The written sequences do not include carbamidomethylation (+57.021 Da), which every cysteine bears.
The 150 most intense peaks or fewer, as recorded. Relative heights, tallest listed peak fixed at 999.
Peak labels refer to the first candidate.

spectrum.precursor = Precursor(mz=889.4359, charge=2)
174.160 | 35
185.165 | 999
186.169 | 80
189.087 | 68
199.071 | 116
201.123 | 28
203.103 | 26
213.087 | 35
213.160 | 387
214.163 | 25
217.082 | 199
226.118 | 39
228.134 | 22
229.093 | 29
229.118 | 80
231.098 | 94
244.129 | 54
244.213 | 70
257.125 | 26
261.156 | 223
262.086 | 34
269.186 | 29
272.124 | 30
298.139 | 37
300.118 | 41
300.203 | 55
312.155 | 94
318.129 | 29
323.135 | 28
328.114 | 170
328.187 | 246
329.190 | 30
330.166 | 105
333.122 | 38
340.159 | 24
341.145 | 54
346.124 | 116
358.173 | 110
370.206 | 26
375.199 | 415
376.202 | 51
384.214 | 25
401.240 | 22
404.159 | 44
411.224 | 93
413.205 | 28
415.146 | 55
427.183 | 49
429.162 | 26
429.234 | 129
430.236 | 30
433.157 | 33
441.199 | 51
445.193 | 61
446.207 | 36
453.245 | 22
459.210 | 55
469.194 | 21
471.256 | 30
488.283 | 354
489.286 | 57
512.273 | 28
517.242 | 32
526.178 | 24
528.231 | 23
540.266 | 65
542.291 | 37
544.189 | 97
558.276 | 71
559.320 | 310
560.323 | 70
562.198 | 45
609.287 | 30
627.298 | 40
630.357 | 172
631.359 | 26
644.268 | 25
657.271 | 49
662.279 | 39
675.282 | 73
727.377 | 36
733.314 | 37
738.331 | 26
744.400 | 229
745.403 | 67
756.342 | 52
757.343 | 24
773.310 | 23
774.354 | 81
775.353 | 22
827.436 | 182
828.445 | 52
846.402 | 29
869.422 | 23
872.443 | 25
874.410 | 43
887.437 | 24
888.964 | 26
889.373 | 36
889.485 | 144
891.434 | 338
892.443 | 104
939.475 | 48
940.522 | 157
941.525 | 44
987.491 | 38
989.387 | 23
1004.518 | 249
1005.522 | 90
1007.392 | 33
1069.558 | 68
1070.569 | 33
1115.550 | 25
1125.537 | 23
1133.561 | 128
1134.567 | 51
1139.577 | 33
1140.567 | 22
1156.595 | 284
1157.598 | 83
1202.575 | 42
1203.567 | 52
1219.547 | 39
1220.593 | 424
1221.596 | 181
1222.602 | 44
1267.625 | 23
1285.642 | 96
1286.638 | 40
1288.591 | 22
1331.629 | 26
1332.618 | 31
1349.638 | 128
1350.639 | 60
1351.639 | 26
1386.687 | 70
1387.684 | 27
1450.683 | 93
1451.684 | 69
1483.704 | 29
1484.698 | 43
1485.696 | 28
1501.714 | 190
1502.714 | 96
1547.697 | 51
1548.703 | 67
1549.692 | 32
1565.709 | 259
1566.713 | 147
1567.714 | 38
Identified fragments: 261.156: y2 +NK, 375.199: y3 +N, 488.283: y4 +L, 559.320: y5 +A, 630.357: y6 +A, 744.400: y7 +N, 891.434: y8 +M(ox), 1004.518: y9 +I, 1133.561: y10 +E, 1220.593: y11 +S, 1349.638: y12 +E, 1450.683: y13 +T, 1565.709: y14 +D, 213.160: b2 +VI, 328.187: b3 +D, 429.234: b4 +T, 558.276: b5 +E, 774.354: b7 +SE, 887.437: b8 +I, 1219.547: b11 +M(ox)NA, 244.129: y2-NH3, 358.173: y3-NH3, 471.256: y4-NH3, 542.291: y5-NH3, 727.377: y7-NH3, 827.436: y8-CH4SO, 874.410: y8-NH3, 940.522: y9-CH4SO, 987.491: y9-NH3, 1069.558: y10-CH4SO, 1115.550: y10-H2O, 1156.595: y11-CH4SO, 1202.575: y11-H2O, 1203.567: y11-NH3, 1285.642: y12-CH4SO, 1331.629: y12-H2O, 1332.618: y12-NH3, 1386.687: y13-CH4SO, 1501.714: y14-CH4SO, 1547.697: y14-H2O, 411.224: b4-H2O, 540.266: b5-H2O, 627.298: b6-H2O, 756.342: b7-H2O, 869.422: b8-H2O, 185.165: a2, 401.240: a4, 189.087: internal-DT-CO, 199.071: internal-DT-H2O, 201.123: internal-ID-CO, 203.103: internal-TE-CO, 213.087: internal-TE-H2O, 217.082: internal-DT, 228.134: internal-LN, 229.093: internal-NN, 229.118: internal-ID, 231.098: internal-TE, 257.125: internal-NAA, 262.086: internal-M(ox)N, 300.118: internal-TES-H2O, 312.155: internal-IDT-H2O, 318.129: internal-TES, 328.114: internal-DTE-H2O, 330.166: internal-IDT, 333.122: internal-M(ox)NA, 346.124: internal-DTE, 370.206: internal-NAAL, 404.159: internal-M(ox)NAA, 433.157: internal-DTES, 446.207: internal-IM(ox)NA, 459.210: internal-IDTE, 186.169: a2 iso1, 214.163: b2 iso1, 329.190: b3 iso1, 376.202: y3 iso1, 430.236: b4 iso1, 489.286: y4 iso1, 560.323: y5 iso1, 631.359: y6 iso1, 745.403: y7 iso1, 757.343: b7-H2O iso1, 775.353: b7 iso1, 828.445: y8-CH4SO iso1, 892.443: y8 iso1, 941.525: y9-CH4SO iso1, 1005.522: y9 iso1, 1070.569: y10-CH4SO iso1, 1134.567: y10 iso1, 1157.598: y11-CH4SO iso1, 1221.596: y11 iso1, 1222.602: y11 iso2, 1286.638: y12-CH4SO iso1, 1350.639: y12 iso1, 1351.639: y12 iso2, 1387.684: y13-CH4SO iso1, 1451.684: y13 iso1, 1502.714: y14-CH4SO iso1, 1548.703: y14-H2O iso1, 1566.713: y14 iso1, 1567.714: y14 iso2
Sequence: VIDTESEIM(ox)NAALNNK, secure
PTMs: oxidation on M9 | Chemical formula: C73H124N20O29S | Error: +0.5 ppm | Explained intensity: 85% | Protein's organism: Entamoeba histolytica | Precursor neutral mass: 1776.857 Da

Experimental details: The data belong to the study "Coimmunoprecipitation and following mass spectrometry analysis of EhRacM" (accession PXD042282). Sample organism: Entamoeba histolytica HM-1:IMSS. The enzyme used for digestion was trypsin. Note that the instrument was Orbitrap Fusion Lumos.